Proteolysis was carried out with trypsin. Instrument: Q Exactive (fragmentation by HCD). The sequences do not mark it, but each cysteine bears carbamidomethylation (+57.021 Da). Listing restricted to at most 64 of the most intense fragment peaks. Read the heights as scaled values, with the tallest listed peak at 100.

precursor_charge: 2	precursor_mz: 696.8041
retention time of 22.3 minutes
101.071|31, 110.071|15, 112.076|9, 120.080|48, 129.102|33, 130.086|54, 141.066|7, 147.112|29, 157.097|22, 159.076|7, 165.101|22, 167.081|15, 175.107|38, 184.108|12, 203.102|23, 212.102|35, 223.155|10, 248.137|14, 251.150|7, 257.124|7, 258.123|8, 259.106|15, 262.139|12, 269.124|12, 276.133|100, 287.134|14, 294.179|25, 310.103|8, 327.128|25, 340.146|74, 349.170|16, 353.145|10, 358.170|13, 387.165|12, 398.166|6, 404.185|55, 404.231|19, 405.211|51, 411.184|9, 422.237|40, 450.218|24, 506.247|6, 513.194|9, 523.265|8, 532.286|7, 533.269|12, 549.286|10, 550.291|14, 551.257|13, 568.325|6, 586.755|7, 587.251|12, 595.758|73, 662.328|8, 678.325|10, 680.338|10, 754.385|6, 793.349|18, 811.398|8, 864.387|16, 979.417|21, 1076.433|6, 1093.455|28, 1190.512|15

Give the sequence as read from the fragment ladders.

The 2+ precursor ion, m/z 696.8041, has neutral mass 1391.594 Da.

Stepping through the y ions from the C-terminus, beginning from water plus a proton (19.018):
y1 147.112: +128.094 = K
y2 262.139: +115.027 = D
y3 349.170: +87.031 = S
y4 450.218: +101.048 = T
y5 549.286: +99.068 = V
y6 678.325: +129.039 = E
y7 793.349: +115.024 = D
y8 864.387: +71.038 = A
y9 979.417: +115.030 = D
y10 1093.455: +114.038 = N
y11 1190.512: +97.057 = P
Spacing between the final y ion and MH+: 202.09 = possibly A + M, or T + T (order not shown)

Combined: [202.09 Da]PNDADEVTSDK. These steps give only the mass of each gap.

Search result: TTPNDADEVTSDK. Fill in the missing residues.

202.09 Da is TT, whose residues add up to 202.095.
Its calculated mass is 1391.605 Da, and the precursor gives 1391.594.

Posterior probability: 0.99
Ions assigned:
- y1-H2O, 129.10
- y1-NH3, 130.09
- y1, 147.11
- a2, 175.11
- b2, 203.10
- y2, 262.14
- internal PND, 327.13
- y3, 349.17
- internal PNDA, 398.17
- y4, 450.22
- internal PNDAD, 513.19
- y5, 549.29
- y11-H2O++, 586.76
- y11-NH3++, 587.25
- y11++, 595.76
- y6, 678.33
- y7, 793.35
- y8, 864.39
- y9, 979.42
- y10-NH3, 1076.43
- y10, 1093.46
- y11, 1190.51